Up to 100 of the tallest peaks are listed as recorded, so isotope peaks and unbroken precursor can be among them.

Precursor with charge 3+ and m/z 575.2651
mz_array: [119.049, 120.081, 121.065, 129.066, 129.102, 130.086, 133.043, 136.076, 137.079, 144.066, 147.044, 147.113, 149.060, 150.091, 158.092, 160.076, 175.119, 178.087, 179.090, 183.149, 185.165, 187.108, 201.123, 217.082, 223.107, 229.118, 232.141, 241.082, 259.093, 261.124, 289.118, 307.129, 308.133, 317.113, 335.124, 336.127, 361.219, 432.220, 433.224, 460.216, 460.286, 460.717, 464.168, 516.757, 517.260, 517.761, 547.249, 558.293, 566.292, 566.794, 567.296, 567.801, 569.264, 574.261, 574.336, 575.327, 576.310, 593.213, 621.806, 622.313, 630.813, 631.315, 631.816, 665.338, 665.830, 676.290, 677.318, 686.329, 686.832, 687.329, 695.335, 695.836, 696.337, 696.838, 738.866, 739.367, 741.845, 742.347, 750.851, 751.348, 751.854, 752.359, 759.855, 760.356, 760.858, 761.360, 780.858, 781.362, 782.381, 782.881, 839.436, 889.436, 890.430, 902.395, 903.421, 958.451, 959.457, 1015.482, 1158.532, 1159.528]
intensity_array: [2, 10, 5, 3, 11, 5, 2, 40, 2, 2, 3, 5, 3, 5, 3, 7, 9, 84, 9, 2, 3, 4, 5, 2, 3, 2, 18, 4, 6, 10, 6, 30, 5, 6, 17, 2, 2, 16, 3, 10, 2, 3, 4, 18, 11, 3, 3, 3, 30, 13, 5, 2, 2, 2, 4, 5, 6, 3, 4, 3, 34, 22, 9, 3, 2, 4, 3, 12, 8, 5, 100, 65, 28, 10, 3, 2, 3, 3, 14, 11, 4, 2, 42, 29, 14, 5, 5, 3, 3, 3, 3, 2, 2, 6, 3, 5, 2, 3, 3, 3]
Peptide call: (ac)-YEEEVLSREDAEGR
Reliability: fairly confident
Close rivals: none found
PTMs: acetylation on the N-terminus
Theoretical neutral mass: 1722.7697 Da
Assignments: imm. Y 136.076; imm. Y iso1 137.079; y1-NH3 158.092; y1 175.119; a1 178.087; a1 iso1 179.090; LS internal 201.123; EV internal 229.118; y2 232.141; EE-H2O internal 241.082; EE internal 259.093; a2 307.129; a2 iso1 308.133; b2-H2O 317.113; b2 335.124; b2 iso1 336.127; y4 432.220; y4 iso1 433.224; y8²⁺ 460.216; y8²⁺ iso1 460.717; b3 464.168; y9²⁺ 516.757; y9²⁺ iso1 517.260; y9²⁺ iso2 517.761; y5 547.249; y10²⁺ 566.292; y10²⁺ iso1 566.794; y10²⁺ iso2 567.296; y10²⁺ iso3 567.801; parent-H2O³⁺ 569.264; b4 593.213; y11-H2O²⁺ 621.806; y11-H2O²⁺ iso1 622.313; y11²⁺ 630.813; y11²⁺ iso1 631.315; y11²⁺ iso2 631.816; y6 676.290; y12-H2O²⁺ 686.329; y12-H2O²⁺ iso1 686.832; y12-H2O²⁺ iso2 687.329; y12²⁺ 695.335; y12²⁺ iso1 695.836; y12²⁺ iso2 696.337; y12²⁺ iso3 696.838; y13-H2O²⁺ 750.851; y13-H2O²⁺ iso1 751.348; y13-H2O²⁺ iso2 751.854; y13-H2O²⁺ iso3 752.359; y13²⁺ 759.855; y13²⁺ iso1 760.356; y13²⁺ iso2 760.858; y13²⁺ iso3 761.360; y8-NH3 902.395; y9-NH3 1015.482

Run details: The study's record names Homo sapiens and Mus musculus. Sample details: strain: hiPSC-derived induced neurons; material: induced neurons; time: 3 weeks; extract: postsynaptic density fraction. enzyme=trypsin. Instrument used: Q Exactive. Fragmentation used: HCD.